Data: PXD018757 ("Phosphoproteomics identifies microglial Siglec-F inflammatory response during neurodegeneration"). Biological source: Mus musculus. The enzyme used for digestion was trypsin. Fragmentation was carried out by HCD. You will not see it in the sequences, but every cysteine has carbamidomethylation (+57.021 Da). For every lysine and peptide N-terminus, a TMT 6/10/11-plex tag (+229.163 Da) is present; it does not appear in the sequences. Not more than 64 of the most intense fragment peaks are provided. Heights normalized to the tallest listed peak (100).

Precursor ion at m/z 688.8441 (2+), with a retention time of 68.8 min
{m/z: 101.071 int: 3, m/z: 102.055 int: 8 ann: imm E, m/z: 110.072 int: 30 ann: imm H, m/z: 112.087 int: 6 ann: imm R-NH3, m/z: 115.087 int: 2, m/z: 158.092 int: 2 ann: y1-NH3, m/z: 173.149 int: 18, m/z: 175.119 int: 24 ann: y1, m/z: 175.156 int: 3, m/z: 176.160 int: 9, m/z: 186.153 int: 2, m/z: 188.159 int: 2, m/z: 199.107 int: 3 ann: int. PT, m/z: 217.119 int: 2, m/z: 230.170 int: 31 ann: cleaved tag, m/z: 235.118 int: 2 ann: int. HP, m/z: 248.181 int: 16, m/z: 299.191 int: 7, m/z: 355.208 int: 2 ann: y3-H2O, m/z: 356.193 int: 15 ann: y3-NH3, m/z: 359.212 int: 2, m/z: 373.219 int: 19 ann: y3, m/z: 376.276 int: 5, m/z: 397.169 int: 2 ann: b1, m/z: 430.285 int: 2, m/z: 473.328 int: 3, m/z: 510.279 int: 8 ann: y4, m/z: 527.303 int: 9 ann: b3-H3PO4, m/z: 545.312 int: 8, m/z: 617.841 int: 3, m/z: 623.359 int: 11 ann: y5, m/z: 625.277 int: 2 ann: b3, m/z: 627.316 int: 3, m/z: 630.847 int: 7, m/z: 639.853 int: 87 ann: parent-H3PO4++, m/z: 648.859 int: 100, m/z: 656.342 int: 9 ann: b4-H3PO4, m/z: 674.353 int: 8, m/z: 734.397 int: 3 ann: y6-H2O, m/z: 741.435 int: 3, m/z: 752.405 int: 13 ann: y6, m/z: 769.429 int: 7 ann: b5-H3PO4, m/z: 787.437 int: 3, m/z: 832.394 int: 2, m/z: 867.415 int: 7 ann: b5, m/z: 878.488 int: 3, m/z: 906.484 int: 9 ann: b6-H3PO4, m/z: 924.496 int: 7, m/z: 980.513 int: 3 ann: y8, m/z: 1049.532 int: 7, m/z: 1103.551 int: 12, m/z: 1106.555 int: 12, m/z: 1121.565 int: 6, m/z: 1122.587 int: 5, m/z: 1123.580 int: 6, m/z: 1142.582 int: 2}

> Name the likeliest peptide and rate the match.
S[Phospho]LDEIHPTR, probability 0.99